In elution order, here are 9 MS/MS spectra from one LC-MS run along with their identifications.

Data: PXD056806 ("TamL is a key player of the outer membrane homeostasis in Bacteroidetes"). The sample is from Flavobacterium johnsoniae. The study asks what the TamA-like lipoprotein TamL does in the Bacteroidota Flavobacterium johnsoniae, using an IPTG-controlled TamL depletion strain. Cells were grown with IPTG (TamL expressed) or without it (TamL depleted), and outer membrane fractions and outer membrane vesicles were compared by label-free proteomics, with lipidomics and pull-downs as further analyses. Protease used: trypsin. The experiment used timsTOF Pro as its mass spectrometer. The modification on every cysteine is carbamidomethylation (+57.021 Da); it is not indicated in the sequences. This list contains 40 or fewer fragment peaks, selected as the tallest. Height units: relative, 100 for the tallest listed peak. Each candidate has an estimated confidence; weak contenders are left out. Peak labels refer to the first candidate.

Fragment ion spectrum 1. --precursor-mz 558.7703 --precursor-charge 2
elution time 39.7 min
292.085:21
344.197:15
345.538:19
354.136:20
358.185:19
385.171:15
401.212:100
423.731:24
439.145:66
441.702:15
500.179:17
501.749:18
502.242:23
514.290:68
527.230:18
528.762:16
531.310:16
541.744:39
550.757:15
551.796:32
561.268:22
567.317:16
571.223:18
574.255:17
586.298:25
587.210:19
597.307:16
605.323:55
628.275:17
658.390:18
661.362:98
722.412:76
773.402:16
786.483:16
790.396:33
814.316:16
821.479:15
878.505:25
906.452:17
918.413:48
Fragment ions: 401.212 [y3], 514.290 [y4], 661.362 [y5], 790.396 [y6], 501.749 [y8++], 439.145 [b4-NH3]
Rank 1: NPDEFIPER (99%)
PTMs: none
Neutral mass: 1115.526 Da
Order not shown by the fragments: P2-D3, P7-R9

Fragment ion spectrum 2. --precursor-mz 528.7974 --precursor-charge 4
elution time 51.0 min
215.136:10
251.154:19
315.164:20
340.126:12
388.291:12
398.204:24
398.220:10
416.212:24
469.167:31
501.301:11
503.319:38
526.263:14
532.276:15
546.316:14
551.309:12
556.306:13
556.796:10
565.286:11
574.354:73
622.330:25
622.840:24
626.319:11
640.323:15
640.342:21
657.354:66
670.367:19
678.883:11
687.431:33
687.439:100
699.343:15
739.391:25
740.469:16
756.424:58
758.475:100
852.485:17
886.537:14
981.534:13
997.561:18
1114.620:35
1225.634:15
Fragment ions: 388.291 [y3], 503.319 [y4], 574.354 [y5], 687.439 [y6], 758.475 [y7], 886.537 [y8], 1114.620 [y10], 622.330 [y11++], 678.883 [y12++], 416.212 [b4], 657.354 [b6], 756.424 [b7], 556.796 [b10++], 740.469 [y7-H2O], 670.367 [y12-NH3++], 398.204 [b4-H2O], 640.323 [b6-NH3], 739.391 [b7-NH3], 852.485 [b8-NH3], 315.164 [int(GKE)]
Rank 1: TGKEIQVIENNQALADKLK (99%)
PTMs: none
Neutral mass: 2111.160 Da
Order not shown by the fragments: T1-E4, I5-Q6, K17-K19

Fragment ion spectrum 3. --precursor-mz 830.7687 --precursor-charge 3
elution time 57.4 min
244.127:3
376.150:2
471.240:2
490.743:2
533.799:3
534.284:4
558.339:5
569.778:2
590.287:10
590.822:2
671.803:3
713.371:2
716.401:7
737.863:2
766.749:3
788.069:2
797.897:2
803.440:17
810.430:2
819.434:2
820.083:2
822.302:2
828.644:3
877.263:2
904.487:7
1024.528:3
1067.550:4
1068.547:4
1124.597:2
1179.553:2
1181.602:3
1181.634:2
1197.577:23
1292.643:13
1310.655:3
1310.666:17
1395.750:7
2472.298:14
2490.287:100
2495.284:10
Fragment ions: 558.339 [y5], 716.401 [y7], 803.440 [y8], 904.487 [y9], 1067.550 [y10], 534.284 [y10++], 590.822 [y11++], 1181.602 [y22++], 788.069 [y22+++], 244.127 [b2], 1197.577 [b11], 1310.655 [b12], 1179.553 [b11-H2O], 590.287 [b11-H2O++], 1292.643 [b12-H2O], 2490.287 [p], 1068.547 [y10 isotope]
Rank 1: KDSIHTDDLATIIYTSGTTGRPK (90%)
PTMs: none
Neutral mass: 2489.284 Da
Order not shown by the fragments: S3-T11, G17-T18, T19-K23

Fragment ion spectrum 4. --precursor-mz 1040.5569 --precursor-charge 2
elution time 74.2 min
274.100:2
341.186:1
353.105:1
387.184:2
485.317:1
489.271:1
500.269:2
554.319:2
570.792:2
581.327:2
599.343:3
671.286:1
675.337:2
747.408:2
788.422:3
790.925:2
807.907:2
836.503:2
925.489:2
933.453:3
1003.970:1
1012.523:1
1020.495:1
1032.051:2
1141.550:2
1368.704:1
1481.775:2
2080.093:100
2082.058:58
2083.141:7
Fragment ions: 489.271 [y4], 675.337 [y6], 788.422 [y7], 925.489 [y8], 1012.523 [y9], 570.792 [y10++], 1368.704 [y12], 1481.775 [y13], 790.925 [y14++], 274.100 [b3], 387.184 [b4], 500.269 [b5], 599.343 [b6], 581.327 [b6-H2O], 1032.051 [p-NH3++], 2080.093 [p]
Rank 1: DGTLLVLEVQSHIGENTVR (90%)
PTMs: none
Neutral mass: 2079.099 Da
Order not shown by the fragments: D1-T3, E8-V9, G14-E15, N16-R19

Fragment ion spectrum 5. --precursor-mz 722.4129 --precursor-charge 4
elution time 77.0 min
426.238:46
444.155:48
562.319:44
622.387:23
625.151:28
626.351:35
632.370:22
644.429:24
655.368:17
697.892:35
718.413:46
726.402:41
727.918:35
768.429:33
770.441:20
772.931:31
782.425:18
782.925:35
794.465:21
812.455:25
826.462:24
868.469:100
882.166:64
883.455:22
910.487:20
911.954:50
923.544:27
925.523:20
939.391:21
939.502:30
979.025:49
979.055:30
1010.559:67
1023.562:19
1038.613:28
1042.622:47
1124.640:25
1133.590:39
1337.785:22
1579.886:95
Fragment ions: 794.465 [y7], 1337.785 [y12], 697.892 [y13++], 726.402 [y14++], 1579.886 [y15], 882.166 [y26+++], 939.502 [b9], 1010.559 [b10], 562.319 [b11++], 718.413 [b14++], 868.469 [b18++], 1023.562 [y20-NH3++]
Rank 1: IEAAKPTIDAILAQGGSVILMSHLGRPK (90%)
PTMs: none
Neutral mass: 2885.622 Da
Order not shown by the fragments: I1-E2, A3-D9, L12-A13, S17-V18, I19-M21, S22-K28

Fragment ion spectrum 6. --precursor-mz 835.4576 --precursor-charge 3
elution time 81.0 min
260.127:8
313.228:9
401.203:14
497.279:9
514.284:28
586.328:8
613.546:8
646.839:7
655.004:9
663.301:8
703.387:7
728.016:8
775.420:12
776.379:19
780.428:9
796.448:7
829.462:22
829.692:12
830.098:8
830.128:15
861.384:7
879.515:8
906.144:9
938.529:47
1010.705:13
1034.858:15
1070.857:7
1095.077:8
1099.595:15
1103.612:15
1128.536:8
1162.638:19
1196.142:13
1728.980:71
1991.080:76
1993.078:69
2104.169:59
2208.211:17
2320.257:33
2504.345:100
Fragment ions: 646.839 [y12++], 703.387 [y13++], 1728.980 [y16], 938.529 [y17++], 1991.080 [y18], 2104.169 [y19], 2320.257 [y21], 1196.142 [y22++], 401.203 [b4], 514.284 [b5], 776.379 [b7], 1099.595 [b10], 829.462 [p-H2O+++], 2504.345 [p]
Rank 1: LADTLDFPLLIRPSYVLGGQGMK (90%)
PTMs: none
Neutral mass: 2503.351 Da
Order not shown by the fragments: D3-T4, P8-L10, R12-K23

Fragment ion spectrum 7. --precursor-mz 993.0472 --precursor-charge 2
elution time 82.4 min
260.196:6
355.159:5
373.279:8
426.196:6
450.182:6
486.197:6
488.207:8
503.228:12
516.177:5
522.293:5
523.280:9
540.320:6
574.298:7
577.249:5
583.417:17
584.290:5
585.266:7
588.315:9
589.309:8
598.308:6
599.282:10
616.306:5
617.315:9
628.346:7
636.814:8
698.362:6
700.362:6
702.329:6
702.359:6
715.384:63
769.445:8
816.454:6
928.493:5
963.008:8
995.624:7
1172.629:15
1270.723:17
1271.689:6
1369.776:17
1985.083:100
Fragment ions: 260.196 [y2], 373.279 [y3], 583.417 [y5], 1270.723 [y11], 1369.776 [y12], 503.228 [b5], 616.306 [b6], 715.384 [b7], 928.493 [b9], 486.197 [b5-NH3], 598.308 [b6-H2O], 599.282 [b6-NH3], 698.362 [b7-NH3], 588.315 [a6], 1985.083 [p]
Rank 1: LSGMNLVVNDLDMPLIIK (90%)
PTMs: none
Neutral mass: 1984.080 Da
Order not shown by the fragments: L1-N5, V8-N9, D10-M13, P14-L15, I17-K18

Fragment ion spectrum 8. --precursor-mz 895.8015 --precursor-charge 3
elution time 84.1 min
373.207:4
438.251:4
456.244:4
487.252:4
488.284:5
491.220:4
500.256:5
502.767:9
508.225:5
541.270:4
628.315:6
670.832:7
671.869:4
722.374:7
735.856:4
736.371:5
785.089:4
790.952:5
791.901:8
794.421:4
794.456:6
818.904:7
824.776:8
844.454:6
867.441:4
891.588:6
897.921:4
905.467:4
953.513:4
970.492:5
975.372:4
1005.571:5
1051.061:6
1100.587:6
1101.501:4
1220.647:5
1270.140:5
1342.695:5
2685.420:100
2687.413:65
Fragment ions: 373.207 [y3], 487.252 [y4], 438.251 [y7++], 502.767 [y8++], 1051.061 [y18++], 456.244 [b5], 970.492 [b10], 670.832 [b13++], 791.901 [b15++], 1270.140 [b23++], 541.270 [b11-H2O++]
Rank 1: DVAGLEGAKEEIQEIVEFLKNPEK (90%)
PTMs: none
Neutral mass: 2684.383 Da
Order not shown by the fragments: D1-L5, G7-E10, E11-Q13, E14-I15, F18-K20, P22-E23

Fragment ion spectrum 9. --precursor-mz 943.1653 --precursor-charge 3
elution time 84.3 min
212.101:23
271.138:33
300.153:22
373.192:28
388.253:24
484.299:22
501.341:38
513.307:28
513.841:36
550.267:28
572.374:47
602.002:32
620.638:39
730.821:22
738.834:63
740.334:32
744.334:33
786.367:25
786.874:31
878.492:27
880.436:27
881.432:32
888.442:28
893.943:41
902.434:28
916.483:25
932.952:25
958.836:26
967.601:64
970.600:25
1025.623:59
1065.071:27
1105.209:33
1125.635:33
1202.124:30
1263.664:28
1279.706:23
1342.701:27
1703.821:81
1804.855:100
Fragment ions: 388.253 [y3], 501.341 [y4], 572.374 [y5], 967.601 [y9], 484.299 [y9++], 271.138 [b3], 738.834 [b14++], 902.434 [b17++], 786.367 [b15-H2O++], 786.874 [b15-NH3++]
Rank 1: NGVGVFDVSHMGEFLLTGPNALALIQK (90%)
PTMs: none
Neutral mass: 2826.474 Da
Order not shown by the fragments: N1-V3, G4-F14, L15-T17, P19-L22, I25-K27